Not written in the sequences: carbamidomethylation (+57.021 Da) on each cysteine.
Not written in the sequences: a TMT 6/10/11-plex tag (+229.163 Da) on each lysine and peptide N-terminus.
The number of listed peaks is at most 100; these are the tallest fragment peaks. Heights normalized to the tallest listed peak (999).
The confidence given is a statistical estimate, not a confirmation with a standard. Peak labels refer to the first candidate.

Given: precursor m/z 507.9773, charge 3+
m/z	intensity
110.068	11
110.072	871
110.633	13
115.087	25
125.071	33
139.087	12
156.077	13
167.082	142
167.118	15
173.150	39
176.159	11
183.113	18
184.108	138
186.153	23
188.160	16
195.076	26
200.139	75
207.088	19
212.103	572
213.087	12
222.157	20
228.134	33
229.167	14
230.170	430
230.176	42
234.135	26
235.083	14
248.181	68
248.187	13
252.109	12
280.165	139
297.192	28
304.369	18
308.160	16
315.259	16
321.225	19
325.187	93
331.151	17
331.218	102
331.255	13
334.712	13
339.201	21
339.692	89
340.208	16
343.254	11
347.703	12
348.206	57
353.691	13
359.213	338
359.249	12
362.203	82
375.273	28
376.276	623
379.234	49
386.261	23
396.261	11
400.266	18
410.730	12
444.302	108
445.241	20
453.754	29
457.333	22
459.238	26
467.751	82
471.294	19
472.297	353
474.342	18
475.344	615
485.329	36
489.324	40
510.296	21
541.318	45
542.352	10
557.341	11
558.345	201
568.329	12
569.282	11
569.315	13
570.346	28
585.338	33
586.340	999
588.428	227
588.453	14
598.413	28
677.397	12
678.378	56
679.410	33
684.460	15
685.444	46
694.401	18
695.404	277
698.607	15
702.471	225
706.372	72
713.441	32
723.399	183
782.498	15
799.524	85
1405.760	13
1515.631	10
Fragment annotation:
ion	m/z
y1	376.276
y2	475.344
y3	588.428
y4	702.471
y5	799.524
y5^2	400.266
b1	359.213
b2	472.297
b3	586.340
b4	723.399
b4^2	362.203
b5^2	410.730
b6^2	467.751
y1-NH3	359.249
y2-H2O	457.333
y4-H2O	684.460
y4-NH3	685.444
y5-NH3	782.498
b3-H2O	568.329
b3-NH3	569.315
b4-NH3	706.372
b4-NH3^2	353.691
b6-NH3^2	459.238
a1	331.218
a2	444.302
a3	558.345
a4	695.404
internal PN-CO	184.108
internal LN-CO	200.139
internal PN	212.103
internal LN	228.134
internal NH	252.109
internal PNI	325.187
imm(H)	110.072
whole tag	230.170
Possible peptides: {"ELNHPNIVK": "99%"}
Mods: only the fixed ones
Elemental formula: C63[13C]8H118N16[15N]2O18
Monoisotopic mass: 1520.9081 Da
Error: +1.3 ppm
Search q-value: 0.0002
Protein match: Cyclin-dependent kinase 2 (CDK2, P24941)
Residues: 57-65
Taxon: Homo sapiens
Order taken from the database: none

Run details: Organism(s): Homo sapiens. Conditions of this sample: run type: fraction series; material: cells; fraction: 5. Digest: trypsin. Data were collected with HCD fragmentation on Q Exactive HF.